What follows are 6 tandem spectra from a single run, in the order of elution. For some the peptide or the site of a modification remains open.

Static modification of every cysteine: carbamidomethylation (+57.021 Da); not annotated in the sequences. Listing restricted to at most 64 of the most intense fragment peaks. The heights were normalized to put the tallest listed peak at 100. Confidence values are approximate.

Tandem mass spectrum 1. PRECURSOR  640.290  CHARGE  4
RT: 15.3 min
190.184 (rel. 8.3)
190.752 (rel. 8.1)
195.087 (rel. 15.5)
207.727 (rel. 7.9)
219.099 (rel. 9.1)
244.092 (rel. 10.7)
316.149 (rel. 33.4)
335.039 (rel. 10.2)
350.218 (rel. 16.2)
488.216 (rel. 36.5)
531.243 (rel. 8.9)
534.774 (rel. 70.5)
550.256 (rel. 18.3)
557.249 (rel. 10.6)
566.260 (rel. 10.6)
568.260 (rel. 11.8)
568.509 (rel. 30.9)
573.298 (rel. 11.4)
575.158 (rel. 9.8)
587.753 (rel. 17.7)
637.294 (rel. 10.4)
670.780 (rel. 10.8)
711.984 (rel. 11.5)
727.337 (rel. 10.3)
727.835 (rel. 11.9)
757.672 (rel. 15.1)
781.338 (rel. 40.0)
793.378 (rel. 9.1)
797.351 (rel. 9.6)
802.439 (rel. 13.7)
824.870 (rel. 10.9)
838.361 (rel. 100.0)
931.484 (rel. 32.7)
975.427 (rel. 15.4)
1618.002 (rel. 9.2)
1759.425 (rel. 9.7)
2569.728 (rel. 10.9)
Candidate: VSTHDQELGHLN(deam)NHHGGSSSSGGSR [45%]; else VSTHDQELGHLNN(deam)HHGGSSSSGGSR [35%]; else VSTHDQ(deam)ELGHLNNHHGGSSSSGGSR [5%]
The peaks do not settle the modification site.
Observed mass: 2557.131 Da
Labelled peaks (best match):
190.184 (rel. 8.3) <unassigned>
190.752 (rel. 8.1) <unassigned>
195.087 (rel. 15.5) <internal GH>
207.727 (rel. 7.9) <unassigned>
219.099 (rel. 9.1) <unassigned>
244.092 (rel. 10.7) <internal DQ>
316.149 (rel. 33.4) <unassigned>
335.039 (rel. 10.2) <unassigned>
350.218 (rel. 16.2) <unassigned>
488.216 (rel. 36.5) <y11²⁺>
531.243 (rel. 8.9) <y16³⁺>
534.774 (rel. 70.5) <unassigned>
550.256 (rel. 18.3) <y6>
557.249 (rel. 10.6) <unassigned>
566.260 (rel. 10.6) <unassigned>
568.260 (rel. 11.8) <unassigned>
568.509 (rel. 30.9) <y22⁴⁺>
573.298 (rel. 11.4) <unassigned>
575.158 (rel. 9.8) <unassigned>
587.753 (rel. 17.7) <unassigned>
637.294 (rel. 10.4) <y7>
670.780 (rel. 10.8) <unassigned>
711.984 (rel. 11.5) <y21³⁺>
727.337 (rel. 10.3) <unassigned>
727.835 (rel. 11.9) <y15²⁺>
757.672 (rel. 15.1) <y22³⁺>
781.338 (rel. 40.0) <y9>
793.378 (rel. 9.1) <unassigned>
797.351 (rel. 9.6) <b7>
802.439 (rel. 13.7) <unassigned>
824.870 (rel. 10.9) <y17²⁺>
838.361 (rel. 100.0) <y10>
931.484 (rel. 32.7) <unassigned>
975.427 (rel. 15.4) <y11>
1618.002 (rel. 9.2) <unassigned>
1759.425 (rel. 9.7) <unassigned>
2569.728 (rel. 10.9) <unassigned>

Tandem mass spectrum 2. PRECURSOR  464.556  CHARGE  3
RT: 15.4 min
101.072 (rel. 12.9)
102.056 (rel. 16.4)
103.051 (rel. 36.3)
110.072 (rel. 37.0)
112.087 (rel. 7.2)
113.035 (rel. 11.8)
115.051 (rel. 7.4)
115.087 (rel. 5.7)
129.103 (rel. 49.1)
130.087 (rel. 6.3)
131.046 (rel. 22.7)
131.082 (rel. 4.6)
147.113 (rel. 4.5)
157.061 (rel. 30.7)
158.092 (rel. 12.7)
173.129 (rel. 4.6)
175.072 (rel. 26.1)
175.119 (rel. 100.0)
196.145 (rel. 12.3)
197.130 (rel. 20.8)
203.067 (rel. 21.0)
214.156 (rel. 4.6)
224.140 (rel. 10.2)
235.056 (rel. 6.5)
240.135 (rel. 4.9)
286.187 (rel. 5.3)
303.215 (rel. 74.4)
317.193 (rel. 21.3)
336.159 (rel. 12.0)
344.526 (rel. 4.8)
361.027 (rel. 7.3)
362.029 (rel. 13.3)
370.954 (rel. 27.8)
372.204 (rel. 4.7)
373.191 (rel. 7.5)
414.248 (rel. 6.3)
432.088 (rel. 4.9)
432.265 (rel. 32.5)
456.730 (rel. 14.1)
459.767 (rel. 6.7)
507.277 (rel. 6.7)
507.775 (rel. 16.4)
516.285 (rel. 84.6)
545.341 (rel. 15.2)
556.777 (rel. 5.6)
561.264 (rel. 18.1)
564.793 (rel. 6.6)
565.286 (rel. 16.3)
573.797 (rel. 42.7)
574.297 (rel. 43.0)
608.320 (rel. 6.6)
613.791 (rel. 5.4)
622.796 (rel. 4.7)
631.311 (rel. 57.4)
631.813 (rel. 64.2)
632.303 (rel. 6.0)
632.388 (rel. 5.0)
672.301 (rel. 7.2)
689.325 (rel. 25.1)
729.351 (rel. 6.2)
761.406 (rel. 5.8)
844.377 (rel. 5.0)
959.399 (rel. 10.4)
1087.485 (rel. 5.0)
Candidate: (carb)-SDDNRESLEKR [99%]
Observed mass: 1390.646 Da
Labelled peaks:
101.072 (rel. 12.9) <unassigned>
102.056 (rel. 16.4) <imm E>
103.051 (rel. 36.3) <a1>
110.072 (rel. 37.0) <unassigned>
112.087 (rel. 7.2) <imm R-NH3>
113.035 (rel. 11.8) <unassigned>
115.051 (rel. 7.4) <unassigned>
115.087 (rel. 5.7) <unassigned>
129.103 (rel. 49.1) <unassigned>
130.087 (rel. 6.3) <unassigned>
131.046 (rel. 22.7) <b1>
131.082 (rel. 4.6) <unassigned>
147.113 (rel. 4.5) <unassigned>
157.061 (rel. 30.7) <unassigned>
158.092 (rel. 12.7) <y1-NH3>
173.129 (rel. 4.6) <unassigned>
175.072 (rel. 26.1) <unassigned>
175.119 (rel. 100.0) <y1>
196.145 (rel. 12.3) <unassigned>
197.130 (rel. 20.8) <unassigned>
203.067 (rel. 21.0) <unassigned>
214.156 (rel. 4.6) <unassigned>
224.140 (rel. 10.2) <unassigned>
235.056 (rel. 6.5) <unassigned>
240.135 (rel. 4.9) <unassigned>
286.187 (rel. 5.3) <y2-NH3>
303.215 (rel. 74.4) <y2>
317.193 (rel. 21.3) <unassigned>
336.159 (rel. 12.0) <unassigned>
344.526 (rel. 4.8) <y8³⁺>
361.027 (rel. 7.3) <unassigned>
362.029 (rel. 13.3) <unassigned>
370.954 (rel. 27.8) <unassigned>
372.204 (rel. 4.7) <y6-H2O²⁺>
373.191 (rel. 7.5) <unassigned>
414.248 (rel. 6.3) <y3-H2O>
432.088 (rel. 4.9) <unassigned>
432.265 (rel. 32.5) <unassigned>
456.730 (rel. 14.1) <unassigned>
459.767 (rel. 6.7) <unassigned>
507.277 (rel. 6.7) <y8-H2O²⁺>
507.775 (rel. 16.4) <y8-NH3²⁺>
516.285 (rel. 84.6) <y8²⁺>
545.341 (rel. 15.2) <y4>
556.777 (rel. 5.6) <unassigned>
561.264 (rel. 18.1) <unassigned>
564.793 (rel. 6.6) <y9-H2O²⁺>
565.286 (rel. 16.3) <y9-NH3²⁺>
573.797 (rel. 42.7) <y9²⁺>
574.297 (rel. 43.0) <y9²⁺ M+1>
608.320 (rel. 6.6) <unassigned>
613.791 (rel. 5.4) <unassigned>
622.796 (rel. 4.7) <y10-NH3²⁺>
631.311 (rel. 57.4) <y10²⁺>
631.813 (rel. 64.2) <y10²⁺ M+1>
632.303 (rel. 6.0) <unassigned>
632.388 (rel. 5.0) <unassigned>
672.301 (rel. 7.2) <unassigned>
689.325 (rel. 25.1) <unassigned>
729.351 (rel. 6.2) <unassigned>
761.406 (rel. 5.8) <unassigned>
844.377 (rel. 5.0) <unassigned>
959.399 (rel. 10.4) <unassigned>
1087.485 (rel. 5.0) <unassigned>

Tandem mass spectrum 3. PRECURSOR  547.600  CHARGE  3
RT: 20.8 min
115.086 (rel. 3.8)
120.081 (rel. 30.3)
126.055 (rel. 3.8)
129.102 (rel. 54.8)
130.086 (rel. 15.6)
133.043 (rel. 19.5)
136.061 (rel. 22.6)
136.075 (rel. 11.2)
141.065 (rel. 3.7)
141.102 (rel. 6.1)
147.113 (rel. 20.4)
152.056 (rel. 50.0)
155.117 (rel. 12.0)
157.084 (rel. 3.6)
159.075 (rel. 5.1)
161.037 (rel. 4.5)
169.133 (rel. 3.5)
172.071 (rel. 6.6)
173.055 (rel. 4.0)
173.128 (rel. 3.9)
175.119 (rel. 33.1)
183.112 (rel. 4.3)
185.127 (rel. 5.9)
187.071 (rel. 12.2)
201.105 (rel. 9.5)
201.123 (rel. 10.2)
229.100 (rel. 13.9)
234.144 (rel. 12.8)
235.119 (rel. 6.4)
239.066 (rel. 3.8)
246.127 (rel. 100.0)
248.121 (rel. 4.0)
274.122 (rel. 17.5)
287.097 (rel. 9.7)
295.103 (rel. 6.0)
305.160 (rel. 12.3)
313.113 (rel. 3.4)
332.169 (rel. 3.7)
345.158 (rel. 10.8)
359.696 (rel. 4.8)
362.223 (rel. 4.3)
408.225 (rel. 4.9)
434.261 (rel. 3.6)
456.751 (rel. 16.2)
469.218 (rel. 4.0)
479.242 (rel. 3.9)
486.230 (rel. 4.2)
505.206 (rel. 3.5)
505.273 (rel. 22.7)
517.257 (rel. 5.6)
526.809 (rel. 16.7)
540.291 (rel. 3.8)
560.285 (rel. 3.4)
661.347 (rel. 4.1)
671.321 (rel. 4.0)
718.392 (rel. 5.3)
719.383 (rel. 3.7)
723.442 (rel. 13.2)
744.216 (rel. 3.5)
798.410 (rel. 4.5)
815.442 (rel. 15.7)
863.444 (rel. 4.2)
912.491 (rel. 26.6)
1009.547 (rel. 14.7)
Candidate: CLADGNPPPHFSISK as its M+1 isotope [75%]; else CLADGN(deam)PPPHFSISK [15%]
Either deamidation, or the instrument picked a heavier isotope.
Observed mass: 1639.778 Da (M+1 peak)
Labelled peaks (best match):
115.086 (rel. 3.8) <unassigned>
120.081 (rel. 30.3) <imm F>
126.055 (rel. 3.8) <unassigned>
129.102 (rel. 54.8) <y1-H2O>
130.086 (rel. 15.6) <y1-NH3>
133.043 (rel. 19.5) <a1>
136.061 (rel. 22.6) <unassigned>
136.075 (rel. 11.2) <unassigned>
141.065 (rel. 3.7) <unassigned>
141.102 (rel. 6.1) <unassigned>
147.113 (rel. 20.4) <y1>
152.056 (rel. 50.0) <unassigned>
155.117 (rel. 12.0) <unassigned>
157.084 (rel. 3.6) <unassigned>
159.075 (rel. 5.1) <internal AD-CO>
161.037 (rel. 4.5) <unassigned>
169.133 (rel. 3.5) <unassigned>
172.071 (rel. 6.6) <internal GN>
173.055 (rel. 4.0) <internal DG>
173.128 (rel. 3.9) <internal SI-CO>
175.119 (rel. 33.1) <unassigned>
183.112 (rel. 4.3) <internal SI-H2O>
185.127 (rel. 5.9) <internal LA>
187.071 (rel. 12.2) <internal AD>
201.105 (rel. 9.5) <unassigned>
201.123 (rel. 10.2) <internal SI>
229.100 (rel. 13.9) <unassigned>
234.144 (rel. 12.8) <y2>
235.119 (rel. 6.4) <internal PH>
239.066 (rel. 3.8) <unassigned>
246.127 (rel. 100.0) <a2>
248.121 (rel. 4.0) <unassigned>
274.122 (rel. 17.5) <b2>
287.097 (rel. 9.7) <internal DGN>
295.103 (rel. 6.0) <unassigned>
305.160 (rel. 12.3) <unassigned>
313.113 (rel. 3.4) <unassigned>
332.169 (rel. 3.7) <internal PPH>
345.158 (rel. 10.8) <b3>
359.696 (rel. 4.8) <y6²⁺>
362.223 (rel. 4.3) <unassigned>
408.225 (rel. 4.9) <y7²⁺>
434.261 (rel. 3.6) <y4>
456.751 (rel. 16.2) <y8²⁺>
469.218 (rel. 4.0) <internal PHFS>
479.242 (rel. 3.9) <internal PPHF>
486.230 (rel. 4.2) <unassigned>
505.206 (rel. 3.5) <unassigned>
505.273 (rel. 22.7) <y9²⁺>
517.257 (rel. 5.6) <unassigned>
526.809 (rel. 16.7) <unassigned>
540.291 (rel. 3.8) <unassigned>
560.285 (rel. 3.4) <unassigned>
661.347 (rel. 4.1) <unassigned>
671.321 (rel. 4.0) <unassigned>
718.392 (rel. 5.3) <y6>
719.383 (rel. 3.7) <unassigned>
723.442 (rel. 13.2) <unassigned>
744.216 (rel. 3.5) <unassigned>
798.410 (rel. 4.5) <y7-NH3>
815.442 (rel. 15.7) <y7>
863.444 (rel. 4.2) <unassigned>
912.491 (rel. 26.6) <y8>
1009.547 (rel. 14.7) <y9>

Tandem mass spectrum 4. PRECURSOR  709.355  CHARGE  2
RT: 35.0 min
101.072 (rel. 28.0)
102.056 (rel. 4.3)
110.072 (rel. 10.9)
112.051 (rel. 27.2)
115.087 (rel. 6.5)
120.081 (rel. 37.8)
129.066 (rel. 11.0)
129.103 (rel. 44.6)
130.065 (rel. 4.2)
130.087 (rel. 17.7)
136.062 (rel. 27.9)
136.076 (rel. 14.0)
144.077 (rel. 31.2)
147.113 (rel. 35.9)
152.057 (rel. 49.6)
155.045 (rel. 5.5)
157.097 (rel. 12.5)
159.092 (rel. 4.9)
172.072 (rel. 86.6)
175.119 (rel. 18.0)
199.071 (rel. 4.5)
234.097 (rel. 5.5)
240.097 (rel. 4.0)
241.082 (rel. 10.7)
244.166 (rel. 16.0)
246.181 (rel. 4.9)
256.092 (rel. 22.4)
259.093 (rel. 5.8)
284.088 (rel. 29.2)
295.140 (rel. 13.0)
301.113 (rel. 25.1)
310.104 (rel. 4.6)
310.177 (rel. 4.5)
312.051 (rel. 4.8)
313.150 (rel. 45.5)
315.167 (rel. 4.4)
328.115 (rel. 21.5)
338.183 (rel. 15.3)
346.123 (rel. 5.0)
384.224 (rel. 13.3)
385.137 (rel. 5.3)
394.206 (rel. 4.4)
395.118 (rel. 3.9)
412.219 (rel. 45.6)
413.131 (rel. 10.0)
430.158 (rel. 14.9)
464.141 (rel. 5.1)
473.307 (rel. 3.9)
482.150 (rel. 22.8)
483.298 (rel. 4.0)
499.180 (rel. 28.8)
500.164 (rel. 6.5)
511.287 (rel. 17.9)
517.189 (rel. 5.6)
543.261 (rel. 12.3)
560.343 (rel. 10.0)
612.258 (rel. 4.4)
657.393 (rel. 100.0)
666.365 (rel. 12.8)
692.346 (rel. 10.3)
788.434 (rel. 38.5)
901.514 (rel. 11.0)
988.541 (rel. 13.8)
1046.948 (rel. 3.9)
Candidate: (carb)-QEESLMPSQVVK [99%]
Observed mass: 1416.695 Da
Labelled peaks:
101.072 (rel. 28.0) <imm Q>
102.056 (rel. 4.3) <imm E>
110.072 (rel. 10.9) <unassigned>
112.051 (rel. 27.2) <unassigned>
115.087 (rel. 6.5) <unassigned>
120.081 (rel. 37.8) <unassigned>
129.066 (rel. 11.0) <unassigned>
129.103 (rel. 44.6) <y1-H2O>
130.065 (rel. 4.2) <unassigned>
130.087 (rel. 17.7) <y1-NH3>
136.062 (rel. 27.9) <unassigned>
136.076 (rel. 14.0) <unassigned>
144.077 (rel. 31.2) <a1>
147.113 (rel. 35.9) <y1>
152.057 (rel. 49.6) <unassigned>
155.045 (rel. 5.5) <unassigned>
157.097 (rel. 12.5) <unassigned>
159.092 (rel. 4.9) <unassigned>
172.072 (rel. 86.6) <b1>
175.119 (rel. 18.0) <unassigned>
199.071 (rel. 4.5) <unassigned>
234.097 (rel. 5.5) <unassigned>
240.097 (rel. 4.0) <unassigned>
241.082 (rel. 10.7) <internal EE-H2O>
244.166 (rel. 16.0) <unassigned>
246.181 (rel. 4.9) <y2>
256.092 (rel. 22.4) <unassigned>
259.093 (rel. 5.8) <internal EE>
284.088 (rel. 29.2) <b2-NH3>
295.140 (rel. 13.0) <internal PSQ-H2O>
301.113 (rel. 25.1) <b2>
310.104 (rel. 4.6) <unassigned>
310.177 (rel. 4.5) <unassigned>
312.051 (rel. 4.8) <unassigned>
313.150 (rel. 45.5) <internal PSQ>
315.167 (rel. 4.4) <internal SQV>
328.115 (rel. 21.5) <internal EES-H2O>
338.183 (rel. 15.3) <unassigned>
346.123 (rel. 5.0) <internal EES>
384.224 (rel. 13.3) <unassigned>
385.137 (rel. 5.3) <unassigned>
394.206 (rel. 4.4) <unassigned>
395.118 (rel. 3.9) <unassigned>
412.219 (rel. 45.6) <internal PSQV>
413.131 (rel. 10.0) <b3-NH3>
430.158 (rel. 14.9) <b3>
464.141 (rel. 5.1) <unassigned>
473.307 (rel. 3.9) <y4>
482.150 (rel. 22.8) <unassigned>
483.298 (rel. 4.0) <unassigned>
499.180 (rel. 28.8) <b4-H2O>
500.164 (rel. 6.5) <b4-NH3>
511.287 (rel. 17.9) <internal PSQVV>
517.189 (rel. 5.6) <b4>
543.261 (rel. 12.3) <unassigned>
560.343 (rel. 10.0) <y5>
612.258 (rel. 4.4) <b5-H2O>
657.393 (rel. 100.0) <y6>
666.365 (rel. 12.8) <unassigned>
692.346 (rel. 10.3) <unassigned>
788.434 (rel. 38.5) <y7>
901.514 (rel. 11.0) <y8>
988.541 (rel. 13.8) <y9>
1046.948 (rel. 3.9) <unassigned>

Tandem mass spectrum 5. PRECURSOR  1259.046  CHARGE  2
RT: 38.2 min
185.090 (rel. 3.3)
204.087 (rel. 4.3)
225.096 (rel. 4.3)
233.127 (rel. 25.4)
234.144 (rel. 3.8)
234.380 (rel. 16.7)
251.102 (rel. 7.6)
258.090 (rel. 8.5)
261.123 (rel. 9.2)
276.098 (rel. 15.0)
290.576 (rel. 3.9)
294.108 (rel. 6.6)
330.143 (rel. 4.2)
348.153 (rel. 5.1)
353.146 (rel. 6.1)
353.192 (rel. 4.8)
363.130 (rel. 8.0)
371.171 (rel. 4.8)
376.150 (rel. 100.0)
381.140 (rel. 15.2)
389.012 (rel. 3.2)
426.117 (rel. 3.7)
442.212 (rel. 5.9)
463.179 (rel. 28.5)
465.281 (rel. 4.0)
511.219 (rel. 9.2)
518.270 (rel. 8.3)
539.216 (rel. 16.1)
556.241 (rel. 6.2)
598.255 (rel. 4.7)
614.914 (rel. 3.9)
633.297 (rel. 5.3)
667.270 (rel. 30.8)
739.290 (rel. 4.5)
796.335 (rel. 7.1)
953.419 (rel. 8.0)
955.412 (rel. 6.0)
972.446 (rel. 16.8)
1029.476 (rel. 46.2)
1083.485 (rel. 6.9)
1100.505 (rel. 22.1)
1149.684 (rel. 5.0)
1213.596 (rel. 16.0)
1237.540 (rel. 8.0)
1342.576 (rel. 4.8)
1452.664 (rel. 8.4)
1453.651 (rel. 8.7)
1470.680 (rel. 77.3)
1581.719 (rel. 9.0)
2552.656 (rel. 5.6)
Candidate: (carb)-SYSPYDYQPCLAGPNQDFHSK [99%]
Observed mass: 2516.077 Da
Labelled peaks:
185.090 (rel. 3.3) <internal SP>
204.087 (rel. 4.3) <unassigned>
225.096 (rel. 4.3) <internal HS>
233.127 (rel. 25.4) <internal PY-CO>
234.144 (rel. 3.8) <y2>
234.380 (rel. 16.7) <unassigned>
251.102 (rel. 7.6) <internal YS>
258.090 (rel. 8.5) <internal PC>
261.123 (rel. 9.2) <internal PY>
276.098 (rel. 15.0) <b2-H2O>
290.576 (rel. 3.9) <unassigned>
294.108 (rel. 6.6) <b2>
330.143 (rel. 4.2) <internal YSP-H2O>
348.153 (rel. 5.1) <internal YSP>
353.146 (rel. 6.1) <a3>
353.192 (rel. 4.8) <y3-H2O>
363.130 (rel. 8.0) <b3-H2O>
371.171 (rel. 4.8) <internal PCL>
376.150 (rel. 100.0) <internal PYD>
381.140 (rel. 15.2) <b3>
389.012 (rel. 3.2) <unassigned>
426.117 (rel. 3.7) <unassigned>
442.212 (rel. 5.9) <internal PCLA>
463.179 (rel. 28.5) <internal SPYD>
465.281 (rel. 4.0) <unassigned>
511.219 (rel. 9.2) <internal YSPY>
518.270 (rel. 8.3) <y4>
539.216 (rel. 16.1) <internal PYDY>
556.241 (rel. 6.2) <unassigned>
598.255 (rel. 4.7) <unassigned>
614.914 (rel. 3.9) <unassigned>
633.297 (rel. 5.3) <y5>
667.270 (rel. 30.8) <internal PYDYQ>
739.290 (rel. 4.5) <unassigned>
796.335 (rel. 7.1) <unassigned>
953.419 (rel. 8.0) <unassigned>
955.412 (rel. 6.0) <unassigned>
972.446 (rel. 16.8) <y8>
1029.476 (rel. 46.2) <y9>
1083.485 (rel. 6.9) <y10-NH3>
1100.505 (rel. 22.1) <y10>
1149.684 (rel. 5.0) <unassigned>
1213.596 (rel. 16.0) <y11>
1237.540 (rel. 8.0) <unassigned>
1342.576 (rel. 4.8) <unassigned>
1452.664 (rel. 8.4) <y13-H2O>
1453.651 (rel. 8.7) <y13-NH3>
1470.680 (rel. 77.3) <y13>
1581.719 (rel. 9.0) <y14-NH3>
2552.656 (rel. 5.6) <unassigned>

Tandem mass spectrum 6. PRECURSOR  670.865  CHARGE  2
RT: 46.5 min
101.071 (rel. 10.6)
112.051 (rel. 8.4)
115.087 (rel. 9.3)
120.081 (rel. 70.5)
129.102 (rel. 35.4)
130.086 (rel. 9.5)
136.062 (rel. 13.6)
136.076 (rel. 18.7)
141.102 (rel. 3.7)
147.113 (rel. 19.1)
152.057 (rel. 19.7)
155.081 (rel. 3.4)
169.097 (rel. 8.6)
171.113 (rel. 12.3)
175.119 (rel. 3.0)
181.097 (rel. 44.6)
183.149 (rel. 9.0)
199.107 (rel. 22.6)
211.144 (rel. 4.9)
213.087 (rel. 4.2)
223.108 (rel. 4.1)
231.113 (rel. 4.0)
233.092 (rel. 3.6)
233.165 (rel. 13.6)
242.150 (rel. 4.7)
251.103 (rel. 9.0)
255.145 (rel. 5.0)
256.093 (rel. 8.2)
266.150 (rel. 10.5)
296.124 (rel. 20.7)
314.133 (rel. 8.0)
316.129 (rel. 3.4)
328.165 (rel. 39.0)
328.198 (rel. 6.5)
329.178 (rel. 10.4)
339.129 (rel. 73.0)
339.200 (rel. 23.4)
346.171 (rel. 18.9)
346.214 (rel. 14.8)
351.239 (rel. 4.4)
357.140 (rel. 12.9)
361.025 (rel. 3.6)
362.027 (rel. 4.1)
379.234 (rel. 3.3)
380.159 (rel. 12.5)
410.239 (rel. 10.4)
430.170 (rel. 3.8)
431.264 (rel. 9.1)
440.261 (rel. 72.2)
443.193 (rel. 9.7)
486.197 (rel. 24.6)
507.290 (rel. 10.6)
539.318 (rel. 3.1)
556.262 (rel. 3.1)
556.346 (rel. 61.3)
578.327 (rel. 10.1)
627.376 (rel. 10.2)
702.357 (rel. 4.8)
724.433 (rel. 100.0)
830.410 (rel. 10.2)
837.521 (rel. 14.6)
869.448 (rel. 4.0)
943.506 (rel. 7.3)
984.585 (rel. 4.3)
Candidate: (carb)-DPTFIPAPIQAK [99%]
Observed mass: 1339.715 Da
Labelled peaks:
101.071 (rel. 10.6) <imm Q>
112.051 (rel. 8.4) <unassigned>
115.087 (rel. 9.3) <unassigned>
120.081 (rel. 70.5) <imm F>
129.102 (rel. 35.4) <y1-H2O>
130.086 (rel. 9.5) <y1-NH3>
136.062 (rel. 13.6) <unassigned>
136.076 (rel. 18.7) <unassigned>
141.102 (rel. 3.7) <internal PA-CO>
147.113 (rel. 19.1) <y1>
152.057 (rel. 19.7) <unassigned>
155.081 (rel. 3.4) <unassigned>
169.097 (rel. 8.6) <internal PA>
171.113 (rel. 12.3) <internal PT-CO>
175.119 (rel. 3.0) <unassigned>
181.097 (rel. 44.6) <internal PT-H2O>
183.149 (rel. 9.0) <internal IP-CO>
199.107 (rel. 22.6) <internal PT>
211.144 (rel. 4.9) <internal IP>
213.087 (rel. 4.2) <unassigned>
223.108 (rel. 4.1) <unassigned>
231.113 (rel. 4.0) <unassigned>
233.092 (rel. 3.6) <unassigned>
233.165 (rel. 13.6) <unassigned>
242.150 (rel. 4.7) <internal IQ>
251.103 (rel. 9.0) <unassigned>
255.145 (rel. 5.0) <unassigned>
256.093 (rel. 8.2) <b2>
266.150 (rel. 10.5) <internal PAP>
296.124 (rel. 20.7) <unassigned>
314.133 (rel. 8.0) <unassigned>
316.129 (rel. 3.4) <unassigned>
328.165 (rel. 39.0) <unassigned>
328.198 (rel. 6.5) <y3-H2O>
329.178 (rel. 10.4) <y3-NH3>
339.129 (rel. 73.0) <b3-H2O>
339.200 (rel. 23.4) <internal PIQ>
346.171 (rel. 18.9) <unassigned>
346.214 (rel. 14.8) <unassigned>
351.239 (rel. 4.4) <unassigned>
357.140 (rel. 12.9) <b3>
361.025 (rel. 3.6) <unassigned>
362.027 (rel. 4.1) <unassigned>
379.234 (rel. 3.3) <internal IPAP>
380.159 (rel. 12.5) <unassigned>
410.239 (rel. 10.4) <internal APIQ>
430.170 (rel. 3.8) <unassigned>
431.264 (rel. 9.1) <unassigned>
440.261 (rel. 72.2) <unassigned>
443.193 (rel. 9.7) <unassigned>
486.197 (rel. 24.6) <b4-H2O>
507.290 (rel. 10.6) <internal PAPIQ>
539.318 (rel. 3.1) <y5-NH3>
556.262 (rel. 3.1) <unassigned>
556.346 (rel. 61.3) <y5>
578.327 (rel. 10.1) <internal PAPIQA>
627.376 (rel. 10.2) <y6>
702.357 (rel. 4.8) <unassigned>
724.433 (rel. 100.0) <y7>
830.410 (rel. 10.2) <unassigned>
837.521 (rel. 14.6) <y8>
869.448 (rel. 4.0) <unassigned>
943.506 (rel. 7.3) <unassigned>
984.585 (rel. 4.3) <y9>

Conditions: Sample from Homo sapiens. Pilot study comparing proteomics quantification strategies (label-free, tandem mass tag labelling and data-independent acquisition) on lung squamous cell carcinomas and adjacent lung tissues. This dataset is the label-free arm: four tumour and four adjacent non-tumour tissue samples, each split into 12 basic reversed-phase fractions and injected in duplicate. Experimental condition: material: lung tissue; clinical group: adjacent non-tumor lung; method: label-free LC-MS/MS, Q Exactive, basic reversed-phase fractionation; fraction: bRPLC fraction 05. The peptides result from digestion with trypsin. Fragmentation was done with HCD.